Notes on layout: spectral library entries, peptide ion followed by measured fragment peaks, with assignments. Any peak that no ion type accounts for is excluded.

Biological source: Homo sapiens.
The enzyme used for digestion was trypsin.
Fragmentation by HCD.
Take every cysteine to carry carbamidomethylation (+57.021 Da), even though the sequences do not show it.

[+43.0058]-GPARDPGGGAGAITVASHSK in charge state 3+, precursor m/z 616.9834
[729.388,100] y7+;[1007.463,53] b12+;[808.369,45] b9+;[628.341,42] y6+;[468.717,39] b11++;[529.273,38] y5+;[842.472,35] y8+;[936.427,32] b11+;[440.207,31] b10++;[404.688,27] b9++
[129.102,26] y1-H2O+;[173.128,23] internal TV-CO;[458.235,18] y4+;[540.252,17] b5+;[970.530,17] y10+;[201.123,15] internal TV;[371.205,15] y3+;[879.405,14] b10+;[611.304,13] b14++;[147.113,13] y1+
Estimated confidence: 0.99